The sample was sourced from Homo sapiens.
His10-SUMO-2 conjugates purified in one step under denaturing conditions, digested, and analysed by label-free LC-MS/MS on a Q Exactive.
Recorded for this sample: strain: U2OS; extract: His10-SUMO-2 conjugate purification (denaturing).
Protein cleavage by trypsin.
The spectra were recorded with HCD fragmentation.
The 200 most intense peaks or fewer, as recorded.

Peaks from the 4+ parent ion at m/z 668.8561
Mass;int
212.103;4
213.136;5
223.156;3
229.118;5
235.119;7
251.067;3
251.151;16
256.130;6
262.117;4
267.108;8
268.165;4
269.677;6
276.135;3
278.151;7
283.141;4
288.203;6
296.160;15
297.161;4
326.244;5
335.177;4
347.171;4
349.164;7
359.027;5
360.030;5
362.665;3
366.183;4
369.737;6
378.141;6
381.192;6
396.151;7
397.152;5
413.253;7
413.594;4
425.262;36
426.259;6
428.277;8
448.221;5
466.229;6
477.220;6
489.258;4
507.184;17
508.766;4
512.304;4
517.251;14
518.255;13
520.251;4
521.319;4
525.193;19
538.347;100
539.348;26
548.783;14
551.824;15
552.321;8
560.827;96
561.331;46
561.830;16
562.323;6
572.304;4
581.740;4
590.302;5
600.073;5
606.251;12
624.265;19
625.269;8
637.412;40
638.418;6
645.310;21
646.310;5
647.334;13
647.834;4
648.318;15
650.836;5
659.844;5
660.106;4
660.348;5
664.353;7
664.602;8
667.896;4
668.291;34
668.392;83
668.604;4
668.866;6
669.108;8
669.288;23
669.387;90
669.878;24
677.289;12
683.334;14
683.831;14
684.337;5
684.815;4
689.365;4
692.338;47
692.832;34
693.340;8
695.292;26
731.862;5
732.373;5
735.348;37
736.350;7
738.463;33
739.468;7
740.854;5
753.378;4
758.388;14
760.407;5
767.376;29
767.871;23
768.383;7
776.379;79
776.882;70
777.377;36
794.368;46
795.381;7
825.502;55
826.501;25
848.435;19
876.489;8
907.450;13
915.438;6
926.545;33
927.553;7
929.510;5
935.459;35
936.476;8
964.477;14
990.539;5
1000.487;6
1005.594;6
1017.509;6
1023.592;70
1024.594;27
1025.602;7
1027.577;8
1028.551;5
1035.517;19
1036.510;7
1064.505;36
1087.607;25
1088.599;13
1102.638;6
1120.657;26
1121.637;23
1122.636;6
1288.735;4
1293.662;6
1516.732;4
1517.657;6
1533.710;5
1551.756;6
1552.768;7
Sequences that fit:
  EEHEVAVLGAPHNPAPPTSTVIHIR as its M+1 isotope	strong, 90%
Modifications: none; Share of listed intensity explained: 64%; From protein: Interferon-induced transmembrane protein 3 (IFITM3, Q01628); Protein's organism: Homo sapiens; Neutral mass: 2671.395 Da (M+1 peak); Residues the ladder does not order: E1-H3, P11-N13, I24-R25
Assigned peaks: int(NP) (212.103), y(3)^2+ (213.136), int(IH-CO) (223.156), int(EV) (229.118), int(PH) (235.119), int(IH) (251.151), int(EH) (267.108), y(4)^2+ (269.677), int(PPT-H2O) (278.151), int(NPA) (283.141), y(2) (288.203), int(PPT) (296.160), int(PPT) M+1 (297.161), int(PHN) (349.164), y(6)^2+ (369.737), b(3)-H2O (378.141), b(3) (396.151), y(7)^2+ (413.253), y(3) (425.262), b(4)-H2O (507.184), y(9)^2+ (512.304), int(PHNPA) (517.251), int(PHNPA) M+1 (518.255), y(4)-NH3 (521.319), b(4) (525.193), y(4) (538.347), y(4) M+1 (539.348), y(10)-H2O^2+ (551.824), y(10)-H2O^2+ M+1 (552.321), y(10)^2+ (560.827), y(10)^2+ M+1 (561.331), y(10)^2+ M+2 (561.830), b(5)-H2O (606.251), b(5) (624.265), b(5) M+1 (625.269), y(5) (637.412), y(5) M+1 (638.418), b(19)^3+ (645.310), precursor-NH3^4+ (664.353), precursor-NH3^4+ M+1 (664.602), precursor^4+ (668.604), b(6)-H2O (677.289), b(13)-H2O^2+ (683.334), b(13)-H2O^2+ M+1 (683.831), b(13)-H2O^2+ M+2 (684.337), b(13)^2+ (692.338), b(6) (695.292), b(14)-H2O^2+ (731.862), y(6) (738.463), y(6) M+1 (739.468), b(14)^2+ (740.854), b(15)-H2O^2+ (767.376), b(15)-H2O^2+ M+1 (767.871), b(15)^2+ (776.379), b(15)^2+ M+1 (776.882), b(15)^2+ M+2 (777.377), b(7) (794.368), y(7) (825.502), y(7) M+1 (826.501), b(8) (907.450), b(18)-NH3^2+ (915.438), y(8) (926.545), y(8) M+1 (927.553), a(9) (936.476), b(9) (964.477), y(9)-H2O (1005.594), b(10)-H2O (1017.509), y(9) (1023.592), y(9) M+1 (1024.594), y(9) M+2 (1025.602), b(10) (1035.517), y(10)-H2O (1102.638), y(10) (1120.657), y(12) (1288.735), b(15) (1551.756), b(15) M+1 (1552.768)